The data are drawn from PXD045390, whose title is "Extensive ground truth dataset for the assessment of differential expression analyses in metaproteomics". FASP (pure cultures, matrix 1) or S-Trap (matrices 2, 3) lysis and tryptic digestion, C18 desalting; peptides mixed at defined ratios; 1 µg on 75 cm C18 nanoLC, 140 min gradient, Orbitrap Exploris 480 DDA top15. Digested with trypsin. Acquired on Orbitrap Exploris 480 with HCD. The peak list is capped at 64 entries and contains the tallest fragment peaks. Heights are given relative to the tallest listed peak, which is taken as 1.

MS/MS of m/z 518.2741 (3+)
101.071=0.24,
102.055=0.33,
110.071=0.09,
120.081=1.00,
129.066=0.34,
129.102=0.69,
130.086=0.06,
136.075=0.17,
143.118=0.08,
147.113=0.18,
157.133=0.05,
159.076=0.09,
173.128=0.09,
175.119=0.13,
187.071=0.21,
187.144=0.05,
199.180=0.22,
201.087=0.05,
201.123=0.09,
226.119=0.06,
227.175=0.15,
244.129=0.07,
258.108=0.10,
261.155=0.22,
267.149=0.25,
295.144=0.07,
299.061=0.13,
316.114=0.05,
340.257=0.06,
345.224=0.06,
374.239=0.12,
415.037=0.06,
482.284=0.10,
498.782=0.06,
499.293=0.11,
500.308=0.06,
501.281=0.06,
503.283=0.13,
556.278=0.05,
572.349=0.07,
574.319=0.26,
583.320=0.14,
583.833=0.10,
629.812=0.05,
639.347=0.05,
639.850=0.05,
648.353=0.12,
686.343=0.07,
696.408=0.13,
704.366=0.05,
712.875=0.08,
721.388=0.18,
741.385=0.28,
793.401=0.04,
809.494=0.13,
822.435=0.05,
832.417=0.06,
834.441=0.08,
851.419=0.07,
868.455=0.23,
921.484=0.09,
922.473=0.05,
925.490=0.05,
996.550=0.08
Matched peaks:
y(1) +K	147.113
y(2) +N	261.155
y(3) +L	374.239
y(4) +E	503.283
y(5) +A	574.319
y(6) +F	721.388
y(7) +F	868.455
y(8) +K	996.550
y(8)^2+	498.782
y(10)^2+ +GL	583.833
y(11)^2+ +E	648.353
y(12)^2+ +E	712.875
y(13)^2+ +G	741.385
b(2) +AG	129.066
b(3) +E	258.108
b(8)	832.417
y(1)-H2O	129.102
y(1)-NH3	130.086
y(2)-NH3	244.129
y(6)-NH3	704.366
y(11)-H2O^2+	639.347
a(2)	101.071
internal-GE-CO	159.076
internal-GE	187.071
internal-AE	201.087
internal-FF-CO	267.149
internal-FF	295.144
internal-GEE	316.114
imm. E	102.055
imm. F	120.081
y(11)-H2O^2+ 13C	639.850
Possible peptides:
* AGEEGLKFFAELNK (very strong, 99%)
PTMs: none
Theoretical neutral mass: 1551.7933 Da
Mass error: +4.6 ppm
Cleavages seen: 12 of 13
Precursor neutral mass: 1551.800 Da